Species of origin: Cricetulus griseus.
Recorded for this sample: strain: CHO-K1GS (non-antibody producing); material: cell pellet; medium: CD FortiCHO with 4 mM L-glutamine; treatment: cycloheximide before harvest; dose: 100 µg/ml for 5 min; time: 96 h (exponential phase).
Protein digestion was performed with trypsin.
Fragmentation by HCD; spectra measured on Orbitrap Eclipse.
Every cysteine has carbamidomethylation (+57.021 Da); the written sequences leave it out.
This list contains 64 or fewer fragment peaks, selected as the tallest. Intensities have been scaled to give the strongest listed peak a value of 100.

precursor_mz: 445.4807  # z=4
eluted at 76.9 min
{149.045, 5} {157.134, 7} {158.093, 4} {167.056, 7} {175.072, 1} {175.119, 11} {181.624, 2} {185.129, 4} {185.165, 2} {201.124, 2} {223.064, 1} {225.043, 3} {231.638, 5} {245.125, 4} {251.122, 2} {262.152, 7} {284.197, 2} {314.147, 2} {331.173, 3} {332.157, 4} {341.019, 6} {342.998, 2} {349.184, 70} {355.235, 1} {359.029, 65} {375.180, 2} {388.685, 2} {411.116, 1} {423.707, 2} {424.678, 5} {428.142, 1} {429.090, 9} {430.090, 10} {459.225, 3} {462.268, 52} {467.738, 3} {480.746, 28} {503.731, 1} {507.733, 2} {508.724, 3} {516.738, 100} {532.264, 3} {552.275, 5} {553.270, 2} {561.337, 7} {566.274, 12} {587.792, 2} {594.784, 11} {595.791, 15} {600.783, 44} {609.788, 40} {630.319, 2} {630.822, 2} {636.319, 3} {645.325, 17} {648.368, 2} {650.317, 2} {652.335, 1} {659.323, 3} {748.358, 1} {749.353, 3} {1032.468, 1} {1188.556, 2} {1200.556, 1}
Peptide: AIVAIENPADVSVISSR with a calcium ion in place of two protons (+37.947 Da) (unlocalised)
Assignment confidence: 0.90
Identified fragments:
157.134  a_2
158.093  y_1-NH3
175.119  y_1
185.129  b_2
231.638  y_4²⁺
245.125  y_2-NH3
262.152  y_2
284.197  b_3
331.173  y_3-H2O
332.157  y_3-NH3
349.184  y_3
355.235  b_4
462.268  y_4
561.337  y_5
648.368  y_6
748.358  y_14²⁺
749.353  b_7
1032.468  b_10
1200.556  b_12-H2O